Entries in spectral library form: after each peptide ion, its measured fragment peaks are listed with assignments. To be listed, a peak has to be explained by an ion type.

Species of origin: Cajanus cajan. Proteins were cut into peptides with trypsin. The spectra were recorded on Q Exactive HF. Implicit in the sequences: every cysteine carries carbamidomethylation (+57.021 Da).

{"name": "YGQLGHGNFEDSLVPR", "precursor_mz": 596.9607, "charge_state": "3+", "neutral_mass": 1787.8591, "mass_to_charge": [136.076, 158.093, 167.093, 175.119, 186.087, 193.097, 195.088, 197.128, 221.092, 242.150, 252.109, 255.145, 272.171, 277.118, 308.172, 349.151, 371.240, 484.324, 571.356, 626.806, 627.303, 635.808, 664.318, 668.374, 686.383, 797.415, 810.352, 813.402, 815.427, 827.380, 962.495, 1076.538, 1115.548, 1116.538, 1133.558, 1327.637], "rel_int": [1000, 35, 54, 207, 83, 94, 136, 33, 88, 41, 37, 203, 346, 42, 36, 90, 228, 174, 519, 34, 35, 65, 55, 34, 456, 56, 34, 79, 129, 50, 97, 84, 42, 43, 281, 50], "label": ["imm. Y", "y1-NH3", "int(GH-CO)", "y1", "int(GQ)", "a2", "int(GH)", "int(VP)", "b2", "int(QL)", "int(GHG)", "y2-NH3", "y2", "int(FE)", "int(LGH)", "b3", "y3", "y4", "y5", "y11-H2O 2+", "y11-NH3 2+", "y11 2+", "y12 2+", "y6-H2O", "y6", "y7-H2O", "b8-NH3", "y15 2+", "y7", "b8", "y8", "y9", "y10-H2O", "y10-NH3", "y10", "y12"]}
Estimated confidence: near certain, 99%

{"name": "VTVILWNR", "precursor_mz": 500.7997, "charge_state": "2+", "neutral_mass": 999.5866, "mass_to_charge": [158.092, 159.091, 173.128, 175.119, 183.113, 185.164, 199.180, 201.123, 213.159, 227.175, 272.135, 272.175, 282.180, 289.161, 296.197, 300.170, 300.191, 301.129, 314.207, 326.244, 427.290, 458.214, 475.240, 571.298, 588.324, 684.383, 701.408, 783.449, 800.476, 883.514, 901.524], "rel_int": [59, 97, 474, 212, 383, 183, 73, 286, 101, 47, 162, 37, 327, 69, 37, 55, 41, 37, 73, 28, 29, 134, 449, 84, 952, 48, 1000, 38, 824, 25, 308], "label": ["y1-NH3", "imm. W", "a2", "y1", "b2-H2O", "int(VI-CO)", "int(IL-CO)", "b2", "int(VI)", "int(IL)", "y2-NH3", "int(LW-CO)", "b3-H2O", "y2", "int(TVI-H2O)", "int(LW)", "b3", "int(WN)", "int(TVI)", "int(VIL)", "int(TVIL)", "y3-NH3", "y3", "y4-NH3", "y4", "y5-NH3", "y5", "y6-NH3", "y6", "y7-H2O", "y7"]}
Estimated confidence: near certain, 99%